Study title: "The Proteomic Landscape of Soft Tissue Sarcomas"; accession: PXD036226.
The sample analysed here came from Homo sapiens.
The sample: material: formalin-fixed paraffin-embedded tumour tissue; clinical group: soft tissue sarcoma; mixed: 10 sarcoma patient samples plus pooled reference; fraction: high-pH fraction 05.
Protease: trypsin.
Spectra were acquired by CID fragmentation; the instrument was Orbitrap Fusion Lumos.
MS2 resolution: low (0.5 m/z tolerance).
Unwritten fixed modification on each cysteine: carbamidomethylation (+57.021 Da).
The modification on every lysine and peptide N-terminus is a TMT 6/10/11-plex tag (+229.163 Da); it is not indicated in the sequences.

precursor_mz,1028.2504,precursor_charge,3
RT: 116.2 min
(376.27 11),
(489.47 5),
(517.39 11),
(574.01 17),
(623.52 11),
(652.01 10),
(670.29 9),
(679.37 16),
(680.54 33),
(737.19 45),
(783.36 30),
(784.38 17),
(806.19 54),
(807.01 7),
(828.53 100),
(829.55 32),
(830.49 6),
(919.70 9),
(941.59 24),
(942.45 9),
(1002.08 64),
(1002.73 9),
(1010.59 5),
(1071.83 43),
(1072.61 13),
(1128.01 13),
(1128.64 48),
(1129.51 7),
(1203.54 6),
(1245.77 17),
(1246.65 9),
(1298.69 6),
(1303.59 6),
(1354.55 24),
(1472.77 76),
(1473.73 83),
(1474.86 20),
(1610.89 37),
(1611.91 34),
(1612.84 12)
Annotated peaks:
| m/z | ion |
|---|---|
| 376.27 | y1 |
| 489.47 | y2 |
| 517.39 | b7++ |
| 574.01 | b8++ |
| 623.52 | b9++ |
| 652.01 | b10++ |
| 679.37 | b4 |
| 680.54 | b11++ |
| 737.19 | b12++ |
| 806.19 | y12++ |
| 828.53 | y5 |
| 829.55 | y5 isotope |
| 919.70 | y15++ |
| 941.59 | y6 |
| 942.45 | y6 isotope |
| 1071.83 | b18++ |
| 1128.01 | b19++ |
| 1245.77 | b9 |
| 1246.65 | b9 isotope |
| 1354.55 | b23++ |
| 1472.77 | b12 |
| 1473.73 | b12 isotope |
| 1610.89 | y12 |
| 1611.91 | y12 isotope |
First choice: NAYTPQEIVGGIPDSEQLLPELLK (confidence 90%)
Mods: only the fixed ones
Formula: C134[13C]8H230N30[15N]2O43
Matched intensity: 73%
Bonds covered: 11 of 23
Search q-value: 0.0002
From protein: N-acetylgalactosamine-6-sulfatase (GALNS, P34059)
Organism: Homo sapiens
Residues whose order the peaks leave open: N1-T4, P5-E7, P13-L18, P20-L22